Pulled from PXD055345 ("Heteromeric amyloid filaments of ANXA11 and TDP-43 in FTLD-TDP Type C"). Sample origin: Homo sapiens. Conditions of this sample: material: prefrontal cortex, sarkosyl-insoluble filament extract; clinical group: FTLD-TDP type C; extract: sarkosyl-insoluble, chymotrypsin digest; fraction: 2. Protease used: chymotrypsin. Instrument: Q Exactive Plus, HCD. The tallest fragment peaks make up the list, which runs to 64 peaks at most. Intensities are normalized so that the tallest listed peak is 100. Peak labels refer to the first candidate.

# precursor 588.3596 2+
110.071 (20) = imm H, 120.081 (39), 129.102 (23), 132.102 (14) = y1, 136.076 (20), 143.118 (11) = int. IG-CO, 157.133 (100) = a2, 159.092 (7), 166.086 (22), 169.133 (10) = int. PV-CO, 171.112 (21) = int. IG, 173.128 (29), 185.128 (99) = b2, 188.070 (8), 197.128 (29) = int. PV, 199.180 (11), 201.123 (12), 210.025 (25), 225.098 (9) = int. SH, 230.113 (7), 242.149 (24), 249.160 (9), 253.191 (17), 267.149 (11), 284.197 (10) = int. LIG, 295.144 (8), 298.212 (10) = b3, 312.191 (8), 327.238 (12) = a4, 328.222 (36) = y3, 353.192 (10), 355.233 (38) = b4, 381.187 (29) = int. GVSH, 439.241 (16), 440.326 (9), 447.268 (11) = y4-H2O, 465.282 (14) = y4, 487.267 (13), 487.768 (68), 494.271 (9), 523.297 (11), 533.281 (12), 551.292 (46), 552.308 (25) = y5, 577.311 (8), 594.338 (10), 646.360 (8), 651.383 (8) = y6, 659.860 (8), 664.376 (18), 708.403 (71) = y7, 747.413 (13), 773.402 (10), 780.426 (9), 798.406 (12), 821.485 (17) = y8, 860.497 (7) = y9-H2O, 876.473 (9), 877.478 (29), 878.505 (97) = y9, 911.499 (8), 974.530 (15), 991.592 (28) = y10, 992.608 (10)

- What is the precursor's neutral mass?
  From (m/z − 1.00728) × 2 we get 1174.705 Da.

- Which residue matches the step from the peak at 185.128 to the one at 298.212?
  The two peaks differ by 113.084; this matches leucine or isoleucine (L/I), residue mass 113.084.

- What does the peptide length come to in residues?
  12 residues in total.

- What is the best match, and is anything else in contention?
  {"ALIGLGVSHPVL": "very high"}